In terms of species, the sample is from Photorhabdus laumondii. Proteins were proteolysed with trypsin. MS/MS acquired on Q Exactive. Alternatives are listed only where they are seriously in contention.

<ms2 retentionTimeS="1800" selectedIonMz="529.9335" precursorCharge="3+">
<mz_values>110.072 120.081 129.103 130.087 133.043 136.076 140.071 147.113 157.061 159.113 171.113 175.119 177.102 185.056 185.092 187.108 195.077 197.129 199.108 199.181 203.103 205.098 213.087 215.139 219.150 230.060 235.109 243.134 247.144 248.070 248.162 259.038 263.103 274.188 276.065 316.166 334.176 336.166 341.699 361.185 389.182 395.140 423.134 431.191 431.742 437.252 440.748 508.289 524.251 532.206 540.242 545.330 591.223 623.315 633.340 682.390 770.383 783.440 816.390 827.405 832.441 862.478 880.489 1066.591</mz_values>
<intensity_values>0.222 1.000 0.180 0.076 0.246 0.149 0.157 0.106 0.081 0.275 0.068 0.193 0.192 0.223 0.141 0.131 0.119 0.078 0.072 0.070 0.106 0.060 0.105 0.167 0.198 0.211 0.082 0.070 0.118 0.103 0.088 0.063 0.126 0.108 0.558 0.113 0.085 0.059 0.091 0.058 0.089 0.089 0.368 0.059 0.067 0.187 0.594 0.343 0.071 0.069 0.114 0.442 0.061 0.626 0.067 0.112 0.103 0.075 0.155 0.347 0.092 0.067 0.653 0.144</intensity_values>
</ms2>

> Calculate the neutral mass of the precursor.
Neutral mass = 3 × (m/z − 1.00728) = 1586.779 Da.

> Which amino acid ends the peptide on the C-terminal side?
Lysine, symbol K.

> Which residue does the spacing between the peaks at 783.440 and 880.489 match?
Delta = 97.049; match: proline (P) (residue mass 97.053).

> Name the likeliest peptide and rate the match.
#1 C(cam)DFVSVPTHPTVTK (99%)

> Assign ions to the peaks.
{"imm F": 120.081, "y8": 880.489, "y8(2+)": 440.748, "b2": 276.065, "y5": 545.330, "b3": 423.134, "int(VS-28)": 159.113, "a1": 133.043, "imm H": 110.072, "int(FV-28)": 219.150, "y1-18": 129.103, "y10": 1066.591, "int(VS)": 187.108, "int(DF)": 263.103, "int(FV)": 247.144, "int(FVS-18)": 316.166, "y6": 682.390, "y1": 147.113, "a2": 248.070, "y6(2+)": 341.699, "a3": 395.140, "y2": 248.162, "int(FVS)": 334.176, "int(DF-28)": 235.109, "int(VP)": 197.129, "y1-17": 130.087, "y7": 783.440, "int(PT)": 199.108, "int(PT-28)": 171.113, "y8-18(2+)": 431.742, "y8-18": 862.478, "int(PTHPTV)": 633.340, "b5-18": 591.223, "int(PTH)": 336.166}

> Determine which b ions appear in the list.
b2 and b3.

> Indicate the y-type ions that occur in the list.
y1, y2, y5, y6, y7, y8 and y10.

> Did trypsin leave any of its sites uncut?
No.

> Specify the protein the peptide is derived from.
Bifunctional protein HldE (hldE, Q7N0C3), residues 93 to 106.